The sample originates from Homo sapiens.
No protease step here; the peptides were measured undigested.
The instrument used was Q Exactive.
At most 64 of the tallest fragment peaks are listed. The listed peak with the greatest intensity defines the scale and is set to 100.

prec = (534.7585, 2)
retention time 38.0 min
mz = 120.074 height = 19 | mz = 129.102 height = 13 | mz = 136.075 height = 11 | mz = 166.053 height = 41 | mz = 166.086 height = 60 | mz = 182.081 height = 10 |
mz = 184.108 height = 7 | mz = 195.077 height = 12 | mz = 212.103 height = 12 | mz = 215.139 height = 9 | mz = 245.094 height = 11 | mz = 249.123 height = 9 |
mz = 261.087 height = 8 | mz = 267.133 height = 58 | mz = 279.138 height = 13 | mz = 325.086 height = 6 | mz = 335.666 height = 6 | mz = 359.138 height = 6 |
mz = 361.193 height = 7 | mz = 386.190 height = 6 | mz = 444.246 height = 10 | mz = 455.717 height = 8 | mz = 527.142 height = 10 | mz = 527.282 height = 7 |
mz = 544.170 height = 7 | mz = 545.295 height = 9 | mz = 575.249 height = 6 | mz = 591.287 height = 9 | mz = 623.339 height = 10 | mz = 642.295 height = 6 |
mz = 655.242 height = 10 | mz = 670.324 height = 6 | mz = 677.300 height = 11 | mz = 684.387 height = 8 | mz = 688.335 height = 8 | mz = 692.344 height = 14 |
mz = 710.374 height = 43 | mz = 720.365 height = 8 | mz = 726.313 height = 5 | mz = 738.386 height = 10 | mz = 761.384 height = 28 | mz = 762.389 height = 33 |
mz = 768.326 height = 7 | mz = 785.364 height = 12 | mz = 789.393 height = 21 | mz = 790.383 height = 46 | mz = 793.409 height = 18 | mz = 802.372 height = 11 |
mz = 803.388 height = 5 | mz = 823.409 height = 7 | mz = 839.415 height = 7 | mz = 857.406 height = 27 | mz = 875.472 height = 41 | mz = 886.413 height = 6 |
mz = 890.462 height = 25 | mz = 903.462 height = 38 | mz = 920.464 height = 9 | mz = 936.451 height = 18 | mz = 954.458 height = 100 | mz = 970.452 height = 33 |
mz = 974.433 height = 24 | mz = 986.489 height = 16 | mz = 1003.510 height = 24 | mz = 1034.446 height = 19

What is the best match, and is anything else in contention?
NPM(ox)SDKLTF, 99%

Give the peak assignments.
166.086  y1
184.108  a2
195.077  b2-NH3
212.103  b2
249.123  y2-H2O
267.133  y2
359.138  b3
444.246  int SDKL
544.170  b5-NH3
575.249  int PM(ox)SDK
623.339  y5
688.335  int PM(ox)SDKL
710.374  y6
793.409  y7-CH4SO
802.372  b7
857.406  y7
890.462  y8-CH4SO
936.451  y8-H2O
954.458  y8

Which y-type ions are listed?
y1, y2, y5, y6, y7 and y8.